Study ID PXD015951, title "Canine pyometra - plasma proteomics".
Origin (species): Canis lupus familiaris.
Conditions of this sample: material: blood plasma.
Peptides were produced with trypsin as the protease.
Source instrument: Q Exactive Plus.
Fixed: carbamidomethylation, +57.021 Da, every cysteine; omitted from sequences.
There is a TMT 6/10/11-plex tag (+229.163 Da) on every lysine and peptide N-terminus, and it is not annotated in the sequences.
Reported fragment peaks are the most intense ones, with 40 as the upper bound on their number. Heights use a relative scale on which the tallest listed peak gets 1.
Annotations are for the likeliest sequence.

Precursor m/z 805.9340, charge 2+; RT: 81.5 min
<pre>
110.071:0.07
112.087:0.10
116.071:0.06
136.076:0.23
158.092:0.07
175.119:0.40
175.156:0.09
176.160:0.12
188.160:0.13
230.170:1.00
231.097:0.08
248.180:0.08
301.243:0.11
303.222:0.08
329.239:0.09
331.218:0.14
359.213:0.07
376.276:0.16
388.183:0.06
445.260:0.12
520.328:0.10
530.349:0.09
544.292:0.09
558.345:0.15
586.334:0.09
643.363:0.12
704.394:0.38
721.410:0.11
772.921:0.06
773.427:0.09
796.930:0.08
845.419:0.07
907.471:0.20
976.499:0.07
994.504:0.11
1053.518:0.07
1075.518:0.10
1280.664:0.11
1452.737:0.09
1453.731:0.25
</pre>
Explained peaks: {"175.12": "y1+ +R", "704.39": "y6+", "1053.52": "y9+ +YAD", "331.22": "b1+ +T", "445.26": "b3+ +GG", "558.35": "b4+ +I", "721.41": "b5+ +Y", "907.47": "b7+ +AD", "994.50": "b8+ +S", "158.09": "y1-NH3+", "388.18": "y3-NH3+", "976.50": "b8-H2O+", "303.22": "a1+", "530.35": "a4+", "796.93": "prec-H2O++", "231.10": "internal-TE", "112.09": "Imm-R-NH3", "136.08": "Imm-Y", "230.17": "tag ion"}
Rank 1: TGGIYADSVLTER (firm)
Modifications: only the fixed ones | Chemical formula: C67[13C]4H116N17[15N]O24 | Theoretical neutral mass: 1609.8514 Da | Matched intensity: 62% | Bonds covered: 7 of 12 | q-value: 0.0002 | Protein match: Inter-alpha-trypsin inhibitor heavy chain 4 (ITIH4, A0A8C0M760) | Species: Canis lupus | Order not fixed by the main ion series: A6-D7, V9-E12